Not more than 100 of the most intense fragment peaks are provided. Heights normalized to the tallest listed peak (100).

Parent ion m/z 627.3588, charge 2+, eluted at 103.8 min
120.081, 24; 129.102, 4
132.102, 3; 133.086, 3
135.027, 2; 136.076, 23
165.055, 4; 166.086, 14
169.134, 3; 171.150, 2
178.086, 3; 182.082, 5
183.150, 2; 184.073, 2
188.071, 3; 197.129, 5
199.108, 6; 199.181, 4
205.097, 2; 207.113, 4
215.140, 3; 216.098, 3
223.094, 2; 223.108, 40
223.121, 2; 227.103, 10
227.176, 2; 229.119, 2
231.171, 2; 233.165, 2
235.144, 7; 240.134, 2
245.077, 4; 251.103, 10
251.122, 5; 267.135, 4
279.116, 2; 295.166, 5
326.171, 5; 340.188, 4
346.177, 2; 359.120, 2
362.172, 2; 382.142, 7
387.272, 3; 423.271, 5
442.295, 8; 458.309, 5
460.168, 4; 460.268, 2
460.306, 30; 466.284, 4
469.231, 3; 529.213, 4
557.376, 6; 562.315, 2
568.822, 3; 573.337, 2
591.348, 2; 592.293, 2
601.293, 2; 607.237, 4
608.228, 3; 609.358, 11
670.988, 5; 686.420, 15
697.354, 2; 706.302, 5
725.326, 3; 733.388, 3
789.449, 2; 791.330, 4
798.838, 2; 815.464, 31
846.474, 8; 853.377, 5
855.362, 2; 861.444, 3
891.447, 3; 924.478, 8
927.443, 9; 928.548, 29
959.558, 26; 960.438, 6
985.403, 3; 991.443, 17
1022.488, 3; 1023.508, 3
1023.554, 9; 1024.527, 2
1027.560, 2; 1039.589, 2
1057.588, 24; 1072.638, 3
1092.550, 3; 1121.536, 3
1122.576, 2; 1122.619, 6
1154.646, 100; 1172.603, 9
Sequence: VPELEEVARVL
Conf.: firm
Alternatives: none
Formula: C56H96N14O18
Theoretical neutral mass: 1252.7027 Da
Explained intensity: 36%
Bond coverage: 10 of 10
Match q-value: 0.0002
Source protein: RelA-associated inhibitor (PPP1R13L, Q8WUF5)
Position in protein: 504-514
Residues the ladder does not order: none
Interpreted peaks:
* 132.102 = y1
* 169.134 = a2
* 197.129 = b2
* 231.171 = y2
* 326.171 = b3
* 340.188 = int. PEL
* 387.272 = y3
* 458.309 = y4
* 469.231 = int. PELE
* 557.376 = y5
* 568.822 = y10-H2O++
* 686.420 = y6
* 815.464 = y7
* 928.548 = y8
* 1023.554 = b9
* 1039.589 = y9-H2O
* 1057.588 = y9
* 1122.619 = b10
* 1154.646 = y10

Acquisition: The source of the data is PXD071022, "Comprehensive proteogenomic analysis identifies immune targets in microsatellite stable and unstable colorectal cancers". Sample: Homo sapiens. Sample details: material: primary tumor tissue (large intestine); clinical group: colorectal adenocarcinoma; extract: HLA class I peptides (W6/32 immunoprecipitation). Prep note: protease digestion skipped. Instrument = Orbitrap Ascend.